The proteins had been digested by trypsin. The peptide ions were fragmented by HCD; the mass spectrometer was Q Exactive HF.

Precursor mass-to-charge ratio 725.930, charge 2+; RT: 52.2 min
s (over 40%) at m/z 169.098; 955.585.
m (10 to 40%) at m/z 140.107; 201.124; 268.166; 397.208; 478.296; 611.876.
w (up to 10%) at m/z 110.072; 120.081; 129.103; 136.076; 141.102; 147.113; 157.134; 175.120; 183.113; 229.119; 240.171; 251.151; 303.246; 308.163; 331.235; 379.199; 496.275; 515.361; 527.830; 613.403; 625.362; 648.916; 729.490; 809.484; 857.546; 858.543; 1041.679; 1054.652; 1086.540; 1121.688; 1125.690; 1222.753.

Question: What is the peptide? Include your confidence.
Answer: EVPAVPETLK[Propionyl]K[Propionyl]K
Reliability: highly likely, 90%
Runners-up: none close

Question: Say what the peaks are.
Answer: 129.103 is y_1-H2O | 141.102 is internal PA-CO | 147.113 is y_1 | 169.098 is internal PA | 201.124 is a_2 | 229.119 is b_2 | 268.166 is internal VPA | 308.163 is b_3-H2O | 331.235 is y_2 | 379.199 is b_4-H2O | 397.208 is b_4 | 478.296 is y_7^2+ | 496.275 is b_5 | 515.361 is y_3 | 527.830 is y_8^2+ | 611.876 is y_10^2+ | 625.362 is internal PETLK[Propionyl] | 729.490 is y_5 | 809.484 is internal PETLK[Propionyl]K[Propionyl] | 955.585 is y_7 | 1054.652 is y_8 | 1125.690 is y_9 | 1222.753 is y_10

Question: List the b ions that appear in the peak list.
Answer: b2, b4 and b5.